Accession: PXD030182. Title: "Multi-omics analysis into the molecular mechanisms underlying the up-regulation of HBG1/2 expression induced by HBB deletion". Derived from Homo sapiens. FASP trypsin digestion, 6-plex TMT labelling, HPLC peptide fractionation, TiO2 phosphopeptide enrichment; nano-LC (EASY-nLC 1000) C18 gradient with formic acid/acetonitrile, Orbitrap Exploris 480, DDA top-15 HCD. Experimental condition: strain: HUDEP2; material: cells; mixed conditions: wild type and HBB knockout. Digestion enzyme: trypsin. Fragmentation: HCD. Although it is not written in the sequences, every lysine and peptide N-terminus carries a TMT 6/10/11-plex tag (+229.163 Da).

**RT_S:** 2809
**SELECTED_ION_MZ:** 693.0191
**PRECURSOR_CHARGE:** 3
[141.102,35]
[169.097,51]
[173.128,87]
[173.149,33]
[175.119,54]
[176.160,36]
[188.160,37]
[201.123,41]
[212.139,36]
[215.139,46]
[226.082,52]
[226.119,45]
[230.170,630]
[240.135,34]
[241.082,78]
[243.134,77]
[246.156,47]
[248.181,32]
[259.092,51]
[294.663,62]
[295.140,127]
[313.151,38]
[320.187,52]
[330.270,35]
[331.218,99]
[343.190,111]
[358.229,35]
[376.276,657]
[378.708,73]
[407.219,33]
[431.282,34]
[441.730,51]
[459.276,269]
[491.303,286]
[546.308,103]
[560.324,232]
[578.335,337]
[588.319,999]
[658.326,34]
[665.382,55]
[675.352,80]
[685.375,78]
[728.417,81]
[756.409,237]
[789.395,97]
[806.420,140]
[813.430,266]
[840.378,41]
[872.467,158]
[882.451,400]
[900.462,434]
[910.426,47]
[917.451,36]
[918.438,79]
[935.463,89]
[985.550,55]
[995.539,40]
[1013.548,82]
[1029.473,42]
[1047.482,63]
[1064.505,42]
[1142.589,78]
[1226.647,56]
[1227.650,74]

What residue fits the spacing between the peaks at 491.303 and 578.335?
Here the gap is 87.032, a match for serine (S) with its residue mass of 87.032.

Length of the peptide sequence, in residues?
The peptide is 15 residues long.

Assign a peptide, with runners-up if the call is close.
TQEPAGSLEENNSDK (99%)

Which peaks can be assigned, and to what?
141.10 int(PA-CO), 169.10 int(PA), 173.13 int(SL-CO), 201.12 int(SL), 215.14 int(LE-CO), 226.12 int(PAG), 230.17 whole tag, 241.08 int(EE-H2O), 243.13 int(LE), 246.16 y2(2+), 259.09 int(EE), 313.15 int(PAGS), 331.22 b1, 376.28 y1, 431.28 a2, 459.28 b2, 491.30 y2, 560.32 a3, 578.34 y3, 588.32 b3, 675.35 y4-NH3, 685.38 b4, 728.42 a5, 756.41 b5, 789.40 y5-NH3, 806.42 y5, 813.43 b6, 872.47 a7, 882.45 b7-H2O, 900.46 b7, 917.45 y6-H2O, 918.44 y6-NH3, 935.46 y6, 985.55 a8, 995.54 b8-H2O, 1013.55 b8, 1047.48 y7-NH3, 1064.51 y7, 1142.59 b9

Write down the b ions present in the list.
b1, b2, b3, b4, b5, b6, b7, b8 and b9.

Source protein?
Cyclin-dependent kinase 12 (CDK12, Q9NYV4), residues 1220 to 1234.

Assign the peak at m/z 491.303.
The peak at m/z 491.303 is y2: the last 2 residues (DK), charge 1+.

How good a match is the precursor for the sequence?
Error -1.1 ppm vs. calculated m/z 693.0198.